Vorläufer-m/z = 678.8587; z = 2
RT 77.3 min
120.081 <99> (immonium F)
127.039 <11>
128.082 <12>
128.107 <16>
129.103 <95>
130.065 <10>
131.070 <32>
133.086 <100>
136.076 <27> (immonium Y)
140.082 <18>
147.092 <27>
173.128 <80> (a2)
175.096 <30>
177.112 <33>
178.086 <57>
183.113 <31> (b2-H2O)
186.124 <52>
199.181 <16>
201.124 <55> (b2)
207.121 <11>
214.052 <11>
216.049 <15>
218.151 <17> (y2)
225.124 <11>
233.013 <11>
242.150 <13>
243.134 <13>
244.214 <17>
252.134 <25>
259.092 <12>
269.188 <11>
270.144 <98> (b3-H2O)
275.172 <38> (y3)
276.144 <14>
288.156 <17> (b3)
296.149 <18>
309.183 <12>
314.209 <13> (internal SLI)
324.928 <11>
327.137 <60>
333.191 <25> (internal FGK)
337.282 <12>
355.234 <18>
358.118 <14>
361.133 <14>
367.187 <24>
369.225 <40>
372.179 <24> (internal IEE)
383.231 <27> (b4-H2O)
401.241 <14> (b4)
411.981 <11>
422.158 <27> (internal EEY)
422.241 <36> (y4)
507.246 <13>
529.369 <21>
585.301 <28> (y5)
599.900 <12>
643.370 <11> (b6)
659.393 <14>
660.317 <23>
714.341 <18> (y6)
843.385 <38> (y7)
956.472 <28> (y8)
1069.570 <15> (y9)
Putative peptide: ISSLIEEYFGKA
Certainty: 0.99
Other contenders: none close
Molecular formula: C63H97N13O20
Intensity explained: 44%
Bonds covered: 9 of 11
Precursor neutral mass: 1355.703 Da
Specificity: one end was not made by the enzyme
Order not fixed by the main ion series: I1-S2, K11-A12

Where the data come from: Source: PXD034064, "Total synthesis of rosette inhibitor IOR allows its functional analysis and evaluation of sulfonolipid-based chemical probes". The protein sample was treated with trypsin for digestion.